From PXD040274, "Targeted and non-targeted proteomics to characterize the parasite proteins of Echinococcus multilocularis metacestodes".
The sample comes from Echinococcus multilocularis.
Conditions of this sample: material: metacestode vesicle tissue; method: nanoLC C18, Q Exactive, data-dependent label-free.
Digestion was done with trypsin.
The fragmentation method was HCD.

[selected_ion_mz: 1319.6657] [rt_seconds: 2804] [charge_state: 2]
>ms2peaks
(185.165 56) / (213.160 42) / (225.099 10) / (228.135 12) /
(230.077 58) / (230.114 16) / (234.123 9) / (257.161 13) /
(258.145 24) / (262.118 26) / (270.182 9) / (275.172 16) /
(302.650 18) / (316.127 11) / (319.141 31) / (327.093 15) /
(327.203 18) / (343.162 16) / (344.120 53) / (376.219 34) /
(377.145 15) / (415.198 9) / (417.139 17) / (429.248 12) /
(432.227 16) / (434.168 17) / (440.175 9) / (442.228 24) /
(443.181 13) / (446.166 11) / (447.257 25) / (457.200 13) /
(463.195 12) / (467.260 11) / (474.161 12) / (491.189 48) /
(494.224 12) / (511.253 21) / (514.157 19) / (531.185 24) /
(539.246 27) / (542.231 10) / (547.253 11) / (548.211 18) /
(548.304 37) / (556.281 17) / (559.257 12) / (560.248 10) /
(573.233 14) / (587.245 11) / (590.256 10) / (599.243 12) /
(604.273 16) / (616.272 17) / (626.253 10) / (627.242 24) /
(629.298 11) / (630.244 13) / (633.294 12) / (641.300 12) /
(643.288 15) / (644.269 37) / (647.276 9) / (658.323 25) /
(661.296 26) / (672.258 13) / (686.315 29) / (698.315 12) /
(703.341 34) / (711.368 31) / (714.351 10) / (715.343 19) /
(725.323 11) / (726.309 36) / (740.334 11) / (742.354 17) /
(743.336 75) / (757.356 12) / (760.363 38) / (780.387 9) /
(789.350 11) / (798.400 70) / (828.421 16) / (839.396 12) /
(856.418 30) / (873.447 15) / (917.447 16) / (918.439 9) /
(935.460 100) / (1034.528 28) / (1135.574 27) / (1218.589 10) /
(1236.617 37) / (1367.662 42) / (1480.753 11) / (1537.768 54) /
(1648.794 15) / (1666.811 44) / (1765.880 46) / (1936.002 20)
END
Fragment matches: 275.172 -> y2 +QK; 376.219 -> y3 +T; 447.257 -> y4 +A; 548.304 -> y5 +T; 711.368 -> y6 +Y; 798.400 -> y7 +S; 935.460 -> y8 +H; 1034.528 -> y9 +V; 1135.574 -> y10 +T; 1236.617 -> y11 +T; 1367.662 -> y12 +M; 1480.753 -> y13 +L; 1537.768 -> y14 +G; 1666.811 -> y15 +E; 1765.880 -> y16 +V; 1936.002 -> y18 +GI; 213.160 -> b2 +VI; 327.203 -> b3 +N; 442.228 -> b4 +D; 703.341 -> b6 +NF; 760.363 -> b7 +G; 873.447 -> b8 +I; 257.161 -> y2-H2O; 258.145 -> y2-NH3; 429.248 -> y4-H2O; 780.387 -> y7-H2O; 917.447 -> y8-H2O; 918.439 -> y8-NH3; 1648.794 -> y15-H2O; 539.246 -> b5-NH3; 686.315 -> b6-NH3; 742.354 -> b7-H2O; 743.336 -> b7-NH3; 856.418 -> b8-NH3; 185.165 -> a2; 225.099 -> internal-HS; 228.135 -> internal-IN; 230.077 -> internal-ND; 230.114 -> internal-TQ; 234.123 -> internal-NF-CO; 262.118 -> internal-NF; 270.182 -> internal-GIV; 319.141 -> internal-NFG; 343.162 -> internal-IND; 344.120 -> internal-NDN; 377.145 -> internal-DNF; 432.227 -> internal-NFGI; 434.168 -> internal-DNFG; 491.189 -> internal-NDNF
Peptide candidates:
  VINDNFGIVEGLMTTVHSYTATQK: very strong, 99%
Mods: none; Precursor error: +2.3 ppm; Observed mass: 2637.317 Da; Stretches of unproven order: V1-I2, N5-F6, Q23-K24